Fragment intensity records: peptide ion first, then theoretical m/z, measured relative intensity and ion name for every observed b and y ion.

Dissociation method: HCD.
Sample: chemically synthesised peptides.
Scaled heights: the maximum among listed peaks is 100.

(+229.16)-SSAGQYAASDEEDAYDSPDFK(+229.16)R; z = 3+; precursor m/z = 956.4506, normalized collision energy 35
175.119=41 [y1]
317.202=23 [b1]
340.226=58 [y3(2+)]
397.740=5 [y4(2+)]
404.234=17 [b2]
446.266=11 [y5(2+)]
475.271=25 [b3]
489.782=100 [y6(2+)]
532.293=25 [b4]
532.377=3 [y2]
547.296=7 [y7(2+)]
628.827=6 [y8(2+)]
660.351=89 [b5]
664.346=37 [y9(2+)]
679.445=27 [y3]
721.859=8 [y10(2+)]
786.381=5 [y11(2+)]
794.472=3 [y4]
823.415=55 [b6]
850.902=11 [y12(2+)]
891.525=17 [y5]
894.452=48 [b7]
965.489=29 [b8]
978.557=45 [y6]
987.450=5 [y15(2+)]
1022.969=5 [y16(2+)]
1052.521=10 [b9]
1093.584=16 [y7]
1104.500=7 [y17(2+)]
1167.548=22 [b10]
1256.647=11 [y8]
1296.591=8 [b11]
1327.684=15 [y9]
1425.633=4 [b12]
1442.711=7 [y10]
1540.660=17 [b13]
1611.697=4 [b14]
1889.787=6 [b16]

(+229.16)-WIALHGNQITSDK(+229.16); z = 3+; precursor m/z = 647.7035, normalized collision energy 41
376.276=100 [y1]
416.250=19 [b1]
425.760=13 [b5(2+)]
454.271=23 [b6(2+)]
491.303=16 [y2]
511.293=23 [b7(2+)]
529.334=29 [b2]
575.322=12 [b8(2+)]
578.335=25 [y3]
600.371=75 [b3]
679.382=49 [y4]
713.455=66 [b4]
792.466=16 [y5]
850.514=5 [b5]
907.535=3 [b6]
920.525=3 [y6]
1091.589=4 [y8]

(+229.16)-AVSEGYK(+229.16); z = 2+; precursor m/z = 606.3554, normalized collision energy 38
301.207=100 [b1]
376.276=53 [y1]
400.276=47 [b2]
487.308=32 [b3]
539.339=21 [y2]
596.361=64 [y3]
616.350=39 [b4]
673.372=35 [b5]
725.403=17 [y4]
812.435=64 [y5]
836.435=20 [b6]
911.504=40 [y6]

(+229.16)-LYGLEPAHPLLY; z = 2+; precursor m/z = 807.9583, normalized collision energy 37
182.081=3 [y1]
295.165=13 [y2]
343.254=15 [b1]
408.249=1 [y3]
505.302=11 [y4]
506.318=14 [b2]
555.303=1 [y10(2+)]
555.811=35 [b8(2+)]
563.339=20 [b3]
604.337=11 [b9(2+)]
642.361=1 [y5]
660.879=11 [b10(2+)]
676.423=33 [b4]
717.421=3 [b11(2+)]
805.466=100 [b5]
810.451=2 [y7]
902.518=22 [b6]
973.556=91 [b7]
1110.615=14 [b8]

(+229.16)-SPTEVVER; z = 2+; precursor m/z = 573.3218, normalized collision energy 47
175.119=100 [y1]
304.162=12 [y2]
317.202=38 [b1]
403.230=5 [y3]
502.298=24 [y4]
515.303=17 [b3]
631.341=8 [y5]
644.345=93 [b4]
732.389=9 [y6]
743.414=25 [b5]
829.441=24 [y7]

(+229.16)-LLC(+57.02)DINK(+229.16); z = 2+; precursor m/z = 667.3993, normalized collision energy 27
343.254=95 [b1]
376.276=29 [y1]
456.338=52 [b2]
490.319=27 [y2]
603.403=100 [y3]
616.369=15 [b3]
718.430=18 [y4]
731.396=78 [b4]
844.480=11 [b5]
878.460=27 [y5]
958.523=8 [b6]
991.544=29 [y6]

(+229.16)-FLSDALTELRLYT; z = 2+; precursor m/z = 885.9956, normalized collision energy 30
283.129=6 [y2]
377.239=46 [b1]
490.323=32 [b2]
552.314=5 [y4]
577.355=12 [b3]
665.398=69 [y5]
688.393=49 [b10(2+)]
692.382=100 [b4]
744.935=22 [b11(2+)]
763.419=18 [b5]
794.441=6 [y6]
826.466=74 [b12(2+)]
876.503=31 [b6]
895.488=12 [y7]
977.551=17 [b7]
1008.572=12 [y8]
1079.609=97 [y9]
1106.593=55 [b8]
1194.636=14 [y10]
1219.677=9 [b9]
1281.668=40 [y11]
1394.753=35 [y12]

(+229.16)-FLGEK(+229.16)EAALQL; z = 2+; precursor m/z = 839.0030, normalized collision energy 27
260.160=7 [y2]
373.245=3 [y3]
377.239=11 [b1]
490.323=8 [b2]
517.326=4 [b5(2+)]
547.344=2 [b3]
581.847=12 [b6(2+)]
617.366=17 [b7(2+)]
652.884=38 [b8(2+)]
676.387=6 [b4]
709.426=71 [b9(2+)]
773.456=100 [b10(2+)]
1001.619=3 [y7]
1162.687=1 [b6]
1187.683=4 [y9]
1300.767=3 [y10]
1304.761=3 [b8]
1417.846=3 [b9]

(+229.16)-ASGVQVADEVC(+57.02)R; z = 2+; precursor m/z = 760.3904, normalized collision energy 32
175.119=37 [y1]
301.207=41 [b1]
335.150=10 [y2]
388.239=20 [b2]
434.218=29 [y3]
445.261=18 [b3]
544.329=35 [b4]
563.261=100 [y4]
672.388=49 [b5]
678.288=8 [y5]
749.325=15 [y6]
771.456=27 [b6]
842.493=16 [b7]
848.393=13 [y7]
957.520=70 [b8]
976.452=15 [y8]
1075.520=6 [y9]
1086.563=32 [b9]
1132.542=15 [y10]
1185.631=14 [b10]
1219.574=31 [y11]
1345.662=12 [b11]

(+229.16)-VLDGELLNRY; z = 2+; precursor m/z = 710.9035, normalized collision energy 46
182.081=2 [y1]
329.239=51 [b1]
338.182=9 [y2]
442.323=19 [b2]
452.225=7 [y3]
557.350=59 [b3]
565.309=4 [y4]
614.371=36 [b4]
678.393=16 [y5]
743.414=100 [b5]
807.436=2 [y6]
856.498=22 [b6]
864.457=41 [y7]
969.582=2 [b7]
979.484=5 [y8]
1092.568=4 [y9]

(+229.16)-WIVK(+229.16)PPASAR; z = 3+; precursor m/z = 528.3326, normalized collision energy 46
175.119=100 [y1]
246.156=8 [y2]
251.143=6 [y5(2+)]
299.669=1 [y6(2+)]
333.188=7 [y3]
404.225=7 [y4]
416.250=85 [b1]
478.298=7 [y7(2+)]
493.334=68 [b4(2+)]
501.278=21 [y5]
527.832=10 [y8(2+)]
529.334=66 [b2]
541.860=4 [b5(2+)]
584.374=10 [y9(2+)]
598.331=100 [y6]
625.905=5 [b7(2+)]
628.402=34 [b3]
669.421=3 [b8(2+)]
955.589=10 [y7]
1054.657=9 [y8]
1167.741=6 [y9]

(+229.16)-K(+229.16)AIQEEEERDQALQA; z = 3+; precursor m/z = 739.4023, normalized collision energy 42
218.114=14 [y2]
294.218=68 [b1(2+)]
329.736=100 [b2(2+)]
331.198=2 [y3]
386.278=55 [b3(2+)]
450.308=40 [b4(2+)]
514.829=31 [b5(2+)]
579.350=30 [b6(2+)]
587.428=23 [b1]
643.871=27 [b7(2+)]
658.465=11 [b2]
708.393=15 [b8(2+)]
771.549=6 [b3]
786.443=3 [b9(2+)]
801.421=7 [y7]
843.957=19 [b10(2+)]
899.608=4 [b4]
907.986=13 [b11(2+)]
930.464=10 [y8]
943.505=7 [b12(2+)]
1000.047=2 [b13(2+)]
1028.651=3 [b5]
1059.506=5 [y9]
1188.549=5 [y10]
1286.736=2 [b7]
1317.592=3 [y11]
1415.778=1 [b8]

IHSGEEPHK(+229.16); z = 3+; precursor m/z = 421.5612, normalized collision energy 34
251.150=40 [b2]
257.171=85 [y2(2+)]
305.697=97 [y3(2+)]
338.182=7 [b3]
370.219=4 [y4(2+)]
376.276=100 [y1]
395.204=2 [b4]
463.251=10 [y6(2+)]
506.767=31 [y7(2+)]
513.335=52 [y2]
524.246=1 [b5]
575.296=4 [y8(2+)]
610.387=55 [y3]
653.289=3 [b6]
739.430=2 [y4]
925.494=3 [y6]
1012.526=2 [y7]